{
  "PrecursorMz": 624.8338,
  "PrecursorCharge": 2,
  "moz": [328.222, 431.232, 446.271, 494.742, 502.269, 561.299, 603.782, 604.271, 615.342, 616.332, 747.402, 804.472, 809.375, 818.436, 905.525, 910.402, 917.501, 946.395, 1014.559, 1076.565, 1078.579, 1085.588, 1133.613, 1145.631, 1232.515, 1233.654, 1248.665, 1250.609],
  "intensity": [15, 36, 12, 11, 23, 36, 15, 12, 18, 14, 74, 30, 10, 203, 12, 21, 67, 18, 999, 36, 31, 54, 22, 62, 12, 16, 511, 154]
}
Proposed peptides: {"YAPVAK[Carboxymethyl]DLASR": "75%", "anything else": "25%"}
Precursor neutral mass: 1247.653 Da
Identified fragments:
y_4 446.271
y_5 561.299
y_6 747.402
y_7 818.436
y_8 917.501
y_9 1014.559
y_10 1085.588
b_4 431.232
b_5 502.269
parent 1248.665

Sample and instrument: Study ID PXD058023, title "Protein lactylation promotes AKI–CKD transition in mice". The sample material stems from Mus musculus. Sample details: material: kidney. The enzyme used for digestion was trypsin. Mass spectrometer used: timsTOF Pro. Processing: isotope clusters collapsed and converted to charge 1; other peaks left as measured.